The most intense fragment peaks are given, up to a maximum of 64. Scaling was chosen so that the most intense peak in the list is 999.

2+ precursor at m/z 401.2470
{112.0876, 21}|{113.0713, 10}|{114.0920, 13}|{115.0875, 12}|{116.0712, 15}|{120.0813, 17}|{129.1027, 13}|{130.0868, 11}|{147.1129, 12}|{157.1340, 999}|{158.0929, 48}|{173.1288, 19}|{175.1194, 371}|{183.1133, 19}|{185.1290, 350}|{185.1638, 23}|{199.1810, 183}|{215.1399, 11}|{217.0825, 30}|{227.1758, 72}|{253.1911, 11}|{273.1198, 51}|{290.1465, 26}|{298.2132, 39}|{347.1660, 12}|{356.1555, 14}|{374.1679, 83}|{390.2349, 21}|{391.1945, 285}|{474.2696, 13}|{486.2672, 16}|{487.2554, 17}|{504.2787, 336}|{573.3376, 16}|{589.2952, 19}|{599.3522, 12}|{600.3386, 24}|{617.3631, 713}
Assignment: AILITDR
Posterior probability: 98%
Other possibilities: nothing close
Mods: none; Chemical formula: C35H64N10O11; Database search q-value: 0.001
Explained peaks: 112.0876: imm R-NH3; 157.1340: a2; 158.0929: y1-NH3; 175.1194: y1; 185.1290: b2; 199.1810: int IL-CO; 215.1399: int IT; 217.0825: int TD; 227.1758: int IL; 273.1198: y2-NH3; 290.1465: y2; 298.2132: b3; 374.1679: y3-NH3; 391.1945: y3; 486.2672: y4-H2O; 487.2554: y4-NH3; 504.2787: y4; 599.3522: y5-H2O; 600.3386: y5-NH3; 617.3631: y5

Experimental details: Enzymatic digestion was performed using trypsin. The peptide ions were fragmented by HCD; the mass spectrometer was Q Exactive HF.